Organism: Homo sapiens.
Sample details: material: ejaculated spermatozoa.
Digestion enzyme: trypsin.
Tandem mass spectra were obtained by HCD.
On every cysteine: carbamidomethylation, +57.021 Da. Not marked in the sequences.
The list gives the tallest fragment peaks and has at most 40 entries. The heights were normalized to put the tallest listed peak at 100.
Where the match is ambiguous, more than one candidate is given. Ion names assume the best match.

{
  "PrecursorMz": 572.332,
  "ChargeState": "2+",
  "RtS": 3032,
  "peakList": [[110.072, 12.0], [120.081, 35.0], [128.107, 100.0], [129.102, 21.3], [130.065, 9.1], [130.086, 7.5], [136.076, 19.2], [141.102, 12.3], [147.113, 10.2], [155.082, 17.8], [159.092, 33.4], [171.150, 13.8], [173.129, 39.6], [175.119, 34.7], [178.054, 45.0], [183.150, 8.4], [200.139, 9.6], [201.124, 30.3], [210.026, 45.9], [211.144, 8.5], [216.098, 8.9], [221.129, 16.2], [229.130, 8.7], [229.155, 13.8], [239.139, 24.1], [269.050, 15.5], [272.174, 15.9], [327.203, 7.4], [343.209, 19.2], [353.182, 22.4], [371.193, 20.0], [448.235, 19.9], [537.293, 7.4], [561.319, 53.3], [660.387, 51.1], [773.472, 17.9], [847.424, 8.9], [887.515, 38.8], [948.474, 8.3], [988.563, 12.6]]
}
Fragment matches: 128.107 a1; 175.119 y1; 216.098 TN internal; 229.130 y2-NH3; 229.155 a2; 239.139 b2-H2O; 327.203 NLV internal; 353.182 b3-H2O; 371.193 b3; 448.235 y4; 561.319 y5; 660.387 y6; 773.472 y7; 887.515 y8; 988.563 y9
Peptide: [Acetyl]-LTNLVIAMAR, very strong, 99%
PTMs: acetylation on the N-terminus
Formula: C50H90N14O14S
Organism: Homo sapiens
Residues whose order the peaks leave open: A7-A9